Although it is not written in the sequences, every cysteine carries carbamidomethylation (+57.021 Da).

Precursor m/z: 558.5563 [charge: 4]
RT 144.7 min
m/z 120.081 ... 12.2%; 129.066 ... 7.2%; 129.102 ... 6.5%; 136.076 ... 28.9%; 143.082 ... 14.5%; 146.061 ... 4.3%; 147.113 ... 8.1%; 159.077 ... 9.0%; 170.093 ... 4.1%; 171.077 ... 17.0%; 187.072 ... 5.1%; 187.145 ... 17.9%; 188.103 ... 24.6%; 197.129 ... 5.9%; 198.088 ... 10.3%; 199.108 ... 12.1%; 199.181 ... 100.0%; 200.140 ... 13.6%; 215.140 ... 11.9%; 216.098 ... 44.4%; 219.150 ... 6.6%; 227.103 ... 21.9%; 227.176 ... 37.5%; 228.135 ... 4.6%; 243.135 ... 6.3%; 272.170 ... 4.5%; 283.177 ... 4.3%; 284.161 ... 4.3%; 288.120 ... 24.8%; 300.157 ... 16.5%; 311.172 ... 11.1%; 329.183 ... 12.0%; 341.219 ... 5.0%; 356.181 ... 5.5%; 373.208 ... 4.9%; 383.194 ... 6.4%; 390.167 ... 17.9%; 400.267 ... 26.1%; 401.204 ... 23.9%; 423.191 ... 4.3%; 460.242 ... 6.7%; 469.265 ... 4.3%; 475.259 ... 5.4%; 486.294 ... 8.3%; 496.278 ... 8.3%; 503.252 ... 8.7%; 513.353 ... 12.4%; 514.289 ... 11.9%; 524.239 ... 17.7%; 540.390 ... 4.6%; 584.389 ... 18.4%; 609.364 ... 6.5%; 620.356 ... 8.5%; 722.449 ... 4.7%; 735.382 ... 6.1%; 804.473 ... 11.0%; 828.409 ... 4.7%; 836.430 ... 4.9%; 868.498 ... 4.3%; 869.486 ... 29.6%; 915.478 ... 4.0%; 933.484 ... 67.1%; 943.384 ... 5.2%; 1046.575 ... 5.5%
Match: NTLTNIAM[Oxidation]RPGLEGYALPRK [0.90]
Modified residues: oxidation on M8 | Precursor mass error: +3.1 ppm | Cleavages seen: 7 of 19 | Neutral mass: 2230.196 Da
Explained peaks: 129.102 [y1-H2O]; 136.076 [Imm-Y]; 147.113 [y1]; 188.103 [a2]; 198.088 [b2-H2O]; 216.098 [b2]; 300.157 [internal GLE]; 311.172 [b3-H2O]; 329.183 [b3]; 400.267 [y3]; 513.353 [y4]; 584.389 [y5]; 804.473 [y7]

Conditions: Sample origin: Homo sapiens. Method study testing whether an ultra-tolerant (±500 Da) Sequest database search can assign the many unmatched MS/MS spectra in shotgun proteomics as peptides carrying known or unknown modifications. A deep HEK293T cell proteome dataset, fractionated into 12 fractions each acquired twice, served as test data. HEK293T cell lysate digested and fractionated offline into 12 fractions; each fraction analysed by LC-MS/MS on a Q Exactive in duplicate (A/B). Conditions of this sample: strain: HEK293T; material: cells; method: Q Exactive, data-dependent MS/MS. Enzyme: trypsin. Spectra were acquired by HCD fragmentation.